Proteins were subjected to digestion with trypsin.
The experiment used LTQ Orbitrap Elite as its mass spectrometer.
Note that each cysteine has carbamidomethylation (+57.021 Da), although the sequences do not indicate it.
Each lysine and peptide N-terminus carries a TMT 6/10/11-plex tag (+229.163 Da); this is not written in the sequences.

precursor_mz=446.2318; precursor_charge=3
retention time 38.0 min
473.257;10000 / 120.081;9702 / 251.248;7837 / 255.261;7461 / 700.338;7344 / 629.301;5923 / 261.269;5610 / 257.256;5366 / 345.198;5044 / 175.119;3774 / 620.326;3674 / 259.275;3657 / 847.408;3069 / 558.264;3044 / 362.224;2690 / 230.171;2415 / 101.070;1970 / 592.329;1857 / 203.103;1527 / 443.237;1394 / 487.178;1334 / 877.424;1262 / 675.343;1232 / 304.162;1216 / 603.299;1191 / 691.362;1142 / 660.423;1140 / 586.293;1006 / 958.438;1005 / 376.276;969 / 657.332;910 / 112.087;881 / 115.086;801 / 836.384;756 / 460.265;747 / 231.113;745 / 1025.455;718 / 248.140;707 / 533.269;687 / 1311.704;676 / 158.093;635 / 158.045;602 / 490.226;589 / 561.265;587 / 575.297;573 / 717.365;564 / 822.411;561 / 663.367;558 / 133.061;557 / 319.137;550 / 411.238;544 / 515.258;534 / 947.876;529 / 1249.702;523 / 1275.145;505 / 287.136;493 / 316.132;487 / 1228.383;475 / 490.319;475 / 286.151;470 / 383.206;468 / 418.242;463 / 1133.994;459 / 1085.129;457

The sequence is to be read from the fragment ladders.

Converting the precursor at m/z 446.2318 (3+) to neutral mass gives 1335.674 Da.

y series from the C-terminal end, starting value H2O + H+ (19.018):
y1 175.119: +156.101 = R
y2 304.162: +129.043 = E
y3 460.265: +156.103 = R
y ion 717.365: +257.100 = possibly A + W, or C(+57.02) + P, or E + Q (order not shown)
What remains between the final y ion and the whole peptide (MH+)? 619.32 = a stretch of undetermined residues

b ladder, read from the N-terminal end, beginning with a proton (1.007):
b1 345.198: +344.191 = D with the terminal +229.16
b2 473.257: +128.059 = Q
b3 620.326: +147.069 = F
b4 691.362: +71.036 = A
b ion 877.424: +186.062 = possibly W, or A + D, or E + G (order not shown)
Gap between the last b ion and the whole peptide (MH+, less water): 441.25 = a stretch of undetermined residues

The steps fix DQFA[gap 186.062]RER, where a mass stands for residues that they leave open.

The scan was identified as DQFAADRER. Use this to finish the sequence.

AD accounts for the 186.062 gap (calc. 186.064).
The peptide's calculated mass is 1335.673 Da.

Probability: 99%
Identified fragments:
ion	m/z
Imm-Q	101.07
Imm-R-NH3	112.09
Imm-F	120.08
y1-NH3	158.09
y1	175.12
whole tag	230.17
y2-H2O	286.15
y2-NH3	287.14
y2	304.16
b1	345.20
y3-NH3	443.24
y3	460.27
b2	473.26
y4-NH3	558.26
a3	592.33
b3-NH3	603.30
b3	620.33
y5-NH3	629.30
a4	663.37
b4	691.36
y6-NH3	700.34
y6	717.37
y7-NH3	847.41
b6	877.42